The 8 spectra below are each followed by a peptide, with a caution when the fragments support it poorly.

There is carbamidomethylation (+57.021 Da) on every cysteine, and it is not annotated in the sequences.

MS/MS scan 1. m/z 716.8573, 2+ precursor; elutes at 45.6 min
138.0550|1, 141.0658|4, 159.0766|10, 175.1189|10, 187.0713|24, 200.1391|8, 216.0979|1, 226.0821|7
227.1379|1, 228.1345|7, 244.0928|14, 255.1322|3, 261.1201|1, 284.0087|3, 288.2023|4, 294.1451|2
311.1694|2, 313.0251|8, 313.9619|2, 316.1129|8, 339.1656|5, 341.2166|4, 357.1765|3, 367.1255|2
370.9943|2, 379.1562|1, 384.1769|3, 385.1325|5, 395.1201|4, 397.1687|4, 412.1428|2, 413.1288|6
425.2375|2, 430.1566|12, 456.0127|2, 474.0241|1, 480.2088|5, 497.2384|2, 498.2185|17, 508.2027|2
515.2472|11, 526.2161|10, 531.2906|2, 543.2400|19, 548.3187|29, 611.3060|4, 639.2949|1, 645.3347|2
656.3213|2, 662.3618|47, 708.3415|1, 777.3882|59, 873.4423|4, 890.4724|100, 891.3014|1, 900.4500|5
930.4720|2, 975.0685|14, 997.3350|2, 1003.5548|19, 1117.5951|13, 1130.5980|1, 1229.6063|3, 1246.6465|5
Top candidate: GEENIIDNPYLR [confident, 99%]
Modifications: none; Species: Homo sapiens; Observed mass: 1431.700 Da; Order not shown by the fragments: G1-E2, P9-Y10
Peaks accounted for:
159.0766 a2
175.1189 y1
187.0713 b2
200.1391 int NI-CO
216.0979 int EN-CO
226.0821 int EN-H2O
228.1345 int NI
244.0928 int EN
288.2023 y2
316.1129 b3
339.1656 int ENI-H2O
341.2166 int NII
357.1765 int ENI
412.1428 b4-H2O
413.1288 b4-NH3
430.1566 b4
515.2472 a5
526.2161 b5-NH3
531.2906 y4-NH3
543.2400 b5
548.3187 y4
639.2949 b6-NH3
645.3347 y5-NH3
656.3213 b6
662.3618 y5
708.3415 precursor-NH3 2+
777.3882 y6
873.4423 y7-NH3
890.4724 y7
1003.5548 y8
1117.5951 y9
1229.6063 y10-NH3
1246.6465 y10

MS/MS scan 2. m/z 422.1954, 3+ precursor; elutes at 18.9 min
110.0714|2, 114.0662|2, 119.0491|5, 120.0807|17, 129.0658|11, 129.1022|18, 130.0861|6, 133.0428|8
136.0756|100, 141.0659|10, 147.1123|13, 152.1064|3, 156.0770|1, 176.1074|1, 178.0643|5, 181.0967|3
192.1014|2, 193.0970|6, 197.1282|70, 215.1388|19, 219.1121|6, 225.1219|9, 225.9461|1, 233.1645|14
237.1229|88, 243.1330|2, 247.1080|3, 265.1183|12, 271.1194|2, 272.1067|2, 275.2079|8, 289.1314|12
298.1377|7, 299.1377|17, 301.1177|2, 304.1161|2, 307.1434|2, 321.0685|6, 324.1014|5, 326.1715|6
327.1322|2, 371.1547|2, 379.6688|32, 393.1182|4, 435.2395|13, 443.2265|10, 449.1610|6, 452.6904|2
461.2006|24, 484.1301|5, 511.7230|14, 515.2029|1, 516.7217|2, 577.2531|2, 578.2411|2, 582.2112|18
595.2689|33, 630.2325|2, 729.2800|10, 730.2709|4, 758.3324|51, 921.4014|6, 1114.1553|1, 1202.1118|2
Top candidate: ELTYYCCKK [confident, 99%]
Modifications: only the fixed ones; Species: Homo sapiens; Observed mass: 1263.564 Da; Order not shown by the fragments: E1-L2
Peaks accounted for:
129.1022 y1-H2O
130.0861 y1-NH3
133.0428 immonium C(cam)
136.0756 immonium Y
147.1123 y1
215.1388 a2
225.1219 b2-H2O
237.1229 int TY-CO
243.1330 b2
247.1080 int TY-H2O
265.1183 int TY
275.2079 y2
289.1314 int CK
298.1377 y4 2+
299.1377 int YY-CO
321.0685 int CC
324.1014 int YC
326.1715 b3-H2O
327.1322 int YY
371.1547 y5-NH3 2+
379.6688 y5 2+
435.2395 y3
449.1610 int CCK
452.6904 y6-NH3 2+
461.2006 y6 2+
484.1301 int YCC
511.7230 y7 2+
578.2411 y4-NH3
595.2689 y4
758.3324 y5
921.4014 y6

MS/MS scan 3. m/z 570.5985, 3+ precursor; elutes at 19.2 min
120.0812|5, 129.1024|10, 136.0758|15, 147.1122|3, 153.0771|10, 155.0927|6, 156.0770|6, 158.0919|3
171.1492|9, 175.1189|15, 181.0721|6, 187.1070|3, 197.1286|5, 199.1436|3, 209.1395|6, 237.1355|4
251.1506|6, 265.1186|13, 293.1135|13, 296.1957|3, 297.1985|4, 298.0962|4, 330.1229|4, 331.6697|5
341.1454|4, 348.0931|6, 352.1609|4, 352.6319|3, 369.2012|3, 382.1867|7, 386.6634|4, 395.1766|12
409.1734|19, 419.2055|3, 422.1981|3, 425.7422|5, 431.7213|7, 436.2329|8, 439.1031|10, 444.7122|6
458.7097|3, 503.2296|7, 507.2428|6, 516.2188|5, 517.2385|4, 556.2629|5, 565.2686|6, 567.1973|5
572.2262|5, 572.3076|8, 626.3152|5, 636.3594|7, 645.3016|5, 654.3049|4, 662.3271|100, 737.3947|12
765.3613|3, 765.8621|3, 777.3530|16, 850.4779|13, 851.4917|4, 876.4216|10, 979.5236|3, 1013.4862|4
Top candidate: [+43.0058]-HCDKLHVDPENFR [confident, 99%]
Modifications: carbamylation on the N-terminus; Observed mass: 1708.774 Da; Order not shown by the fragments: C2-L5, N11-F12
Peaks accounted for:
120.0812 immonium F
153.0771 a1
158.0919 y1-NH3
175.1189 y1
181.0721 b1
209.1395 int HV-CO
237.1355 int HV
251.1506 int LH
331.6697 y5 2+
341.1454 int PEN
352.1609 int HVD
409.1734 b6-NH3 2+
419.2055 y3-NH3
436.2329 y3
458.7097 b7-NH3 2+
507.2428 y8 2+
516.2188 b8-NH3 2+
565.2686 y4
567.1973 b4-NH3
645.3016 y5-NH3
662.3271 y5
765.3613 y12 2+
765.8621 y12 2+ iso1
777.3530 y6
876.4216 y7
1013.4862 y8

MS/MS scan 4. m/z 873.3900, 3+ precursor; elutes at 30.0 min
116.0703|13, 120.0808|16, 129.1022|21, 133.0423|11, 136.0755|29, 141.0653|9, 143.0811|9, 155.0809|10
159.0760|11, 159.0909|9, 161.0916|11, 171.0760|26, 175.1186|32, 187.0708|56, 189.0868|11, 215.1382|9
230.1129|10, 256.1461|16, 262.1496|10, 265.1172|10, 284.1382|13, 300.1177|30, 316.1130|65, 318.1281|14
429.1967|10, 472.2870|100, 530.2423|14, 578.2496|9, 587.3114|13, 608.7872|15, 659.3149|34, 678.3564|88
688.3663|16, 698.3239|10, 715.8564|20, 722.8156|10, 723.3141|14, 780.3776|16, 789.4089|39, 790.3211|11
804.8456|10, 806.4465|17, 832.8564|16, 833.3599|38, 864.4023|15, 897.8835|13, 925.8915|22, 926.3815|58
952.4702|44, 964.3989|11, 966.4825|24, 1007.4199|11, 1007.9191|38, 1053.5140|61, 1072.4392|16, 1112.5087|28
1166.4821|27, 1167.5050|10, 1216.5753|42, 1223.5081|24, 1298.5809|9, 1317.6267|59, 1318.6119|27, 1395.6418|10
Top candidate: FCRNPDSSTTGPWCYTTDPTVR [probable, 90%]
Modifications: only the fixed ones; Species: Homo sapiens; Observed mass: 2617.148 Da; Order not shown by the fragments: F1-N4, P5-D6, P19-V21
Peaks accounted for:
120.0808 immonium F
133.0423 immonium C(cam)
136.0755 immonium Y
159.0909 immonium W
175.1186 y1
300.1177 int PDS
318.1281 int TTD
472.2870 y4
578.2496 b4
587.3114 y5
688.3663 y6
698.3239 y11 2+
789.4089 y7
790.3211 b6
952.4702 y8
964.3989 b8
1007.4199 b17-H2O 2+
1007.9191 b17-NH3 2+
1112.5087 y9
1166.4821 b10
1223.5081 b11
1298.5809 y10
1395.6418 y11

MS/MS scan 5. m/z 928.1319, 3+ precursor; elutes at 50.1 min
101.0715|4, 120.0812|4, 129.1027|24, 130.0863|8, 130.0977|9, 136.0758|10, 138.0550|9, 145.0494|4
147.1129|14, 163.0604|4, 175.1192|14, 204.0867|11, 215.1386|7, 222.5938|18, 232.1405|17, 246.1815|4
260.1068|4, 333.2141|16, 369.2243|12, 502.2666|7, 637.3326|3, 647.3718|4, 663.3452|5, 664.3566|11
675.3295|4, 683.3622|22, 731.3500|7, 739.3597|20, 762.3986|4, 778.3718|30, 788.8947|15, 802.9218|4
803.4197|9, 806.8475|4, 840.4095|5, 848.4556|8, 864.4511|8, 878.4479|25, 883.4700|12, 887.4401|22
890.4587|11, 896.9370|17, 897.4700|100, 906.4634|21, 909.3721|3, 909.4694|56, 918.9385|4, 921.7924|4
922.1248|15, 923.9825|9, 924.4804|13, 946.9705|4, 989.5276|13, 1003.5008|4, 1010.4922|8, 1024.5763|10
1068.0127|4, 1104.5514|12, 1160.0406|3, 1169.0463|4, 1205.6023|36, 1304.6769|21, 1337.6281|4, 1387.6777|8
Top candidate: YRTEIDKPSQMQVTDVQDNSISVK selected as M+1 [probable, 90%]
Modifications: none; Species: Homo sapiens; Observed mass: 2781.374 Da (M+1 peak); Order not shown by the fragments: Y1-I5, S9-M11, N19-I21
Peaks accounted for:
101.0715 immonium Q
129.1027 y1-H2O
130.0863 y1-NH3
136.0758 immonium Y
147.1129 y1
215.1386 y4-NH3 2+
246.1815 y2
333.2141 y3
502.2666 b8 2+
647.3718 y6
663.3452 b5
675.3295 b11 2+
739.3597 b12 2+
762.3986 y7
778.3718 b6
788.8947 b13 2+
890.4587 y8
896.9370 b15 2+
906.4634 b7
921.7924 precursor-H2O 3+
922.1248 precursor-NH3 3+
989.5276 y9
1010.4922 b17 2+
1068.0127 b18 2+
1104.5514 y10
1160.0406 b20-NH3 2+
1205.6023 y11
1304.6769 y12

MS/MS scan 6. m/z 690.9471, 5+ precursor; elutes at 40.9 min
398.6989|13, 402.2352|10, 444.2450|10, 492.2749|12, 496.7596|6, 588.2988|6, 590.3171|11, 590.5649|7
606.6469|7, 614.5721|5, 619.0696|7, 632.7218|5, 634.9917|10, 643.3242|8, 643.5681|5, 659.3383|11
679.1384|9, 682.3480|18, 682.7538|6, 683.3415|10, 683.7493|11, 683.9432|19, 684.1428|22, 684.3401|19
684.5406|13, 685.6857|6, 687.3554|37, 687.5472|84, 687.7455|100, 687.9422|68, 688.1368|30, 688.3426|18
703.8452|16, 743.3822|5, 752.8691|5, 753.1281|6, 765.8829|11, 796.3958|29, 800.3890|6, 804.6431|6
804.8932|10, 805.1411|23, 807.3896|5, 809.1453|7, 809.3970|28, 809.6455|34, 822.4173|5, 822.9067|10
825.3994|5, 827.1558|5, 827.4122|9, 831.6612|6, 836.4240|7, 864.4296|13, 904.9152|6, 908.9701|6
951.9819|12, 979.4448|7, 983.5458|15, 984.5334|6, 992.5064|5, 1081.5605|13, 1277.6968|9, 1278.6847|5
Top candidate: TQDLFGTGGNTTGKGISATLHVTSNPVHAADSPAK [possible, 60%]
Observed mass: 3449.699 Da
Peaks accounted for:
398.6989 y8 2+
402.2352 y4
496.7596 y10 2+
588.2988 y6
634.9917 y19 3+
659.3383 y7
687.3554 precursor-H2O 5+
687.5472 precursor-NH3 5+
687.7455 precursor-NH3 5+ iso1
687.9422 precursor-NH3 5+ iso2
688.1368 precursor-NH3 5+ iso3
688.3426 y14-H2O 2+
765.8829 y15 2+
796.3958 y8
809.3970 b17-H2O 2+
822.4173 y16 2+
864.4296 y17-NH3 2+
951.9819 y19 2+
992.5064 y10
1278.6847 y26-H2O 2+

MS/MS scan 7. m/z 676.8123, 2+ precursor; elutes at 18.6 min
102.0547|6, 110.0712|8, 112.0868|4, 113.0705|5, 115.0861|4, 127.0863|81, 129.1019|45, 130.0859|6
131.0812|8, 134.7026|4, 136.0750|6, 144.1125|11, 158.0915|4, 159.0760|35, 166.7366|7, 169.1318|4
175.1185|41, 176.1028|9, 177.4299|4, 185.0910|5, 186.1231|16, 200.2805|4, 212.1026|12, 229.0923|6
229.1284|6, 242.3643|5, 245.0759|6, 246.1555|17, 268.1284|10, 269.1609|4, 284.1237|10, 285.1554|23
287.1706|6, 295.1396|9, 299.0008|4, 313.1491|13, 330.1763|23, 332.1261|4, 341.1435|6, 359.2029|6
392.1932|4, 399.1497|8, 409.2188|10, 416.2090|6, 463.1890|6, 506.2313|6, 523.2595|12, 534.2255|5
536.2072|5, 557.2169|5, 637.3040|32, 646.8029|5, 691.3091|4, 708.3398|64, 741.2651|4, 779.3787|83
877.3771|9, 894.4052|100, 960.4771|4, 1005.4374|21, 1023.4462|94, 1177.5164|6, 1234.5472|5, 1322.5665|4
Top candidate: [+43.0058]-TGKEDAANNYAR [probable, 90%]; else TGK[+43.0058]EDAANNYAR [unlikely, 10%]
Modifications: carbamylation on the N-terminus; Observed mass: 1351.610 Da; Order not shown by the fragments: T1-K3
Peaks accounted for (first sequence):
102.0547 immonium E
112.0868 immonium R-NH3
136.0750 immonium Y
158.0915 y1-NH3
175.1185 y1
186.1231 int GK
229.0923 int NN
229.1284 y2-NH3
245.0759 int ED
246.1555 y2
313.1491 b3-NH3
330.1763 b3
392.1932 y3-NH3
409.2188 y3
463.1890 int ANNY
506.2313 y4-NH3
523.2595 y4
557.2169 b5-NH3
637.3040 y5
691.3091 y6-NH3
708.3398 y6
779.3787 y7
877.3771 y8-NH3
894.4052 y8
1005.4374 y9-H2O
1023.4462 y9

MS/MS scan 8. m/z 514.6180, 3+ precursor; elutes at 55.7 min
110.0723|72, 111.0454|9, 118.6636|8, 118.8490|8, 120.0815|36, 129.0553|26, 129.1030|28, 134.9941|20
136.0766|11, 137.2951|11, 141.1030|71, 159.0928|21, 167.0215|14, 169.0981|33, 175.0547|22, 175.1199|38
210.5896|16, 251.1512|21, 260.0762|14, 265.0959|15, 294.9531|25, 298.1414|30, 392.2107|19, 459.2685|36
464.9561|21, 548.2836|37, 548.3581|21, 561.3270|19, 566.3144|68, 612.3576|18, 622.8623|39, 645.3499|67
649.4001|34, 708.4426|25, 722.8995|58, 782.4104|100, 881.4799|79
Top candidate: PAELHLVHWNAVR [confident, 99%]
Modifications: none; Species: Homo sapiens; Observed mass: 1540.832 Da; Order not shown by the fragments: N10-V12
Peaks accounted for:
110.0723 immonium H
141.1030 a2
159.0928 immonium W
169.0981 b2
175.1199 y1
251.1512 int LH
298.1414 b3
459.2685 y4
548.2836 b5
566.3144 y9 2+
622.8623 y10 2+
645.3499 y5
722.8995 y12 2+
782.4104 y6
881.4799 y7

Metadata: Source organism: Homo sapiens. Ion dissociation was performed by HCD.